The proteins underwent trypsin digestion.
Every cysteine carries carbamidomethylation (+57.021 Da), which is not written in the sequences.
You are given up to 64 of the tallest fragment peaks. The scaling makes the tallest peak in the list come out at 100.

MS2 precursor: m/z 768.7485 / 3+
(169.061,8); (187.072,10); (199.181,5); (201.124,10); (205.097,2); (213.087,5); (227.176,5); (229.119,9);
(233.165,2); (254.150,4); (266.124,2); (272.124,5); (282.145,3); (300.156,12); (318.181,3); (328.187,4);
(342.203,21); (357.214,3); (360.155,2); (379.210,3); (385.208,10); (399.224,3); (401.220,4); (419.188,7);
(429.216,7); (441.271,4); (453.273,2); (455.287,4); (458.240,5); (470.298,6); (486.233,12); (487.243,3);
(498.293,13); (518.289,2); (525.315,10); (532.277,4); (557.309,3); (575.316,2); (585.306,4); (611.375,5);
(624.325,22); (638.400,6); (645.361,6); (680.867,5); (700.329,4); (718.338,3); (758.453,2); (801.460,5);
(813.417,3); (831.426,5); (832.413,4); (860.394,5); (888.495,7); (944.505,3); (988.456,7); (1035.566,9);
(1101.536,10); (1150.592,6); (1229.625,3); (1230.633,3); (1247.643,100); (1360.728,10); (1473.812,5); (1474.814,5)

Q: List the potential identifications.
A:
1. EGLFGVDILIPDFSYLHQIK 0.99

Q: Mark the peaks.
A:
169.061,b(2)-H2O+
187.072,b(2)+
199.181,internal-IL-CO
201.124,internal-DI-CO
205.097,internal-FG
213.087,internal-PD
227.176,internal-IL
229.119,internal-DI
266.124,internal-HQ
272.124,internal-GVD
282.145,b(3)-H2O+
300.156,b(3)+
318.181,internal-GLF
328.187,internal-VDI
342.203,internal-DIL
360.155,internal-PDF
379.210,internal-LHQ
385.208,internal-GVDI
429.216,b(4)-H2O+
441.271,internal-VDIL
455.287,internal-DILI
486.233,b(5)-H2O+
518.289,y(8)++
525.315,y(4)+
585.306,b(6)-H2O+
624.325,y(10)++
638.400,y(5)+
680.867,y(11)++
700.329,b(7)-H2O+
718.338,b(7)+
801.460,y(6)+
813.417,b(8)-H2O+
831.426,b(8)+
888.495,y(7)+
944.505,b(9)+
1035.566,y(8)+
1150.592,y(9)+
1229.625,y(10)-H2O+
1230.633,y(10)-H2O+ M+1
1247.643,y(10)+
1360.728,y(11)+
1473.812,y(12)+
1474.814,y(12)+ M+1

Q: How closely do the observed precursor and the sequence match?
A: m/z calculated: 768.7473. Resulting error: +1.5 ppm.